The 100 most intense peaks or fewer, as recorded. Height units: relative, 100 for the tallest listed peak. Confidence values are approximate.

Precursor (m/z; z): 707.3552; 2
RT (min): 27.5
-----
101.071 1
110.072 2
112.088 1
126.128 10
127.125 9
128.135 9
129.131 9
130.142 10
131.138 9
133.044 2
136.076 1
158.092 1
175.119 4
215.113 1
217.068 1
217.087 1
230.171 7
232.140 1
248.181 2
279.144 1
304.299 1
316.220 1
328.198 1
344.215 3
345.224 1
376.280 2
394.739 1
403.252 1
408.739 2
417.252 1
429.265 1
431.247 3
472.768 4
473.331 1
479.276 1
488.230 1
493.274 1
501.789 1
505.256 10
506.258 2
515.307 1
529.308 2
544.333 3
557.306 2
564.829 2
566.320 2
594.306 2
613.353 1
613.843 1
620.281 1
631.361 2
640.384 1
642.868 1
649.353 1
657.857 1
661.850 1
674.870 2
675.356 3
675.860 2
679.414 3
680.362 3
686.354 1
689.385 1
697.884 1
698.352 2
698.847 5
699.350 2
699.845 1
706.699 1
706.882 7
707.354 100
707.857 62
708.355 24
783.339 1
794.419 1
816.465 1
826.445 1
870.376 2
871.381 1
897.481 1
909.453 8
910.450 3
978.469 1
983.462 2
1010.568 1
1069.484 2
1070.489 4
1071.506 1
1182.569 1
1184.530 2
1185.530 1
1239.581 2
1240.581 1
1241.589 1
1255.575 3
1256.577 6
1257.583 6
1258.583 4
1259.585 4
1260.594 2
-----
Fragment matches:
m/z 175.119: y1+
m/z 232.140: y2+
m/z 345.224: y3+
m/z 505.256: y4+
m/z 620.281: y5+
m/z 783.339: y6+
m/z 870.376: y7+
m/z 983.462: y8+
m/z 1070.489: y9+
m/z 344.215: b1+
m/z 431.247: b2+
m/z 544.333: b3+
m/z 631.361: b4+
m/z 794.419: b5+
m/z 909.453: b6+
m/z 1069.484: b7+
m/z 1182.569: b8+
m/z 1239.581: b9+
m/z 158.092: y1-NH3+
m/z 215.113: y2-NH3+
m/z 328.198: y3-NH3+
m/z 488.230: y4-NH3+
m/z 613.353: b4-H2O+
m/z 316.220: a1+
m/z 403.252: a2+
m/z 698.352: parent-H2O++
m/z 698.847: parent-NH3++
m/z 707.354: parent++
m/z 112.088: immonium R-NH3
m/z 133.044: immonium C(cam)
m/z 136.076: immonium Y
m/z 230.171: whole tag
m/z 126.128: reporter ion
m/z 127.125: reporter ion
m/z 128.135: reporter ion
m/z 129.131: reporter ion
m/z 130.142: reporter ion
m/z 131.138: reporter ion
m/z 506.258: y4+ iso1
m/z 699.350: parent-NH3++ iso1
m/z 699.845: parent-NH3++ iso2
m/z 707.857: parent++ iso1
m/z 708.355: parent++ iso2
m/z 871.381: y7+ iso1
m/z 910.450: b6+ iso1
m/z 1240.581: b9+ iso1
m/z 1241.589: b9+ iso2
ID: (+229.16)-NSLSYDC(+57.02)IGR
Confidence: firm, 99%
Other candidates: none found
Modifications: a TMT 6/10/11-plex tag on the N-terminus and carbamidomethylation on C7; Elemental formula: C56[13C]4H97N16[15N]O20S; Monoisotopic mass: 1412.6921 Da; Share of listed intensity explained: 78%; Bonds covered: 9 of 9; Source protein: Hydroxymethylglutaryl-CoA synthase, cytoplasmic (Hmgcs1, P17425); Protein positions: 80-89; Order not fixed by the main ion series: none

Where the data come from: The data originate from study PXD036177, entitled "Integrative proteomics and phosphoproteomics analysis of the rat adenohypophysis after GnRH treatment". The sample under study is from Rattus norvegicus. Experimental condition: material: adenohypophysis; multiplexed conditions: negative control and GnRH (gonadorelin) treated. The peptides result from digestion with trypsin. Run on Q Exactive HF, fragmented with HCD.